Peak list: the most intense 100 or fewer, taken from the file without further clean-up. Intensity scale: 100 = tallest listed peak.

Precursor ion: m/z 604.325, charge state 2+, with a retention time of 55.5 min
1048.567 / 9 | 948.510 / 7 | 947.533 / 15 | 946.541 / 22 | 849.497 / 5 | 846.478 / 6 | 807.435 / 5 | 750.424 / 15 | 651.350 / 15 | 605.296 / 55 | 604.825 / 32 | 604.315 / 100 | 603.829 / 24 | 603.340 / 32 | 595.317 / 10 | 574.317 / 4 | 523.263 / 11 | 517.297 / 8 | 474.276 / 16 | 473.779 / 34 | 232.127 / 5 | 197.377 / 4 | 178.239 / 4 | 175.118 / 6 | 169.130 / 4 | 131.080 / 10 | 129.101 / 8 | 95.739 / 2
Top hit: SSSPVVKSFNR (confident)
Monoisotopic mass: 1206.6357 Da; Intensity explained: 30%; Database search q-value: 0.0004; Neutral mass: 1206.635 Da; Peptide ends: one end was not made by the enzyme; Order not shown by the fragments: S8-N10
Interpreted peaks: 175.12 [y1], 523.26 [y4], 651.35 [y5], 750.42 [y6], 849.50 [y7], 946.54 [y8], 473.78 [y8^2], 517.30 [y9^2], 595.32 [precursor-H2O^2], 474.28 [y8^2 M+1]

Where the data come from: Yeast (Saccharomyces cerevisiae) strains expressing HA-tagged Tom40 or a Tom40-18 variant were compared with a pdr5-deletion strain carrying the empty p426-ADH vector, four replicates each. The design likely probes proteins associated with the mitochondrial outer membrane translocase Tom40. Recorded for this sample: organism: Saccharomyces cerevisiae. Proteolysis: trypsin. Ion dissociation was performed by HCD.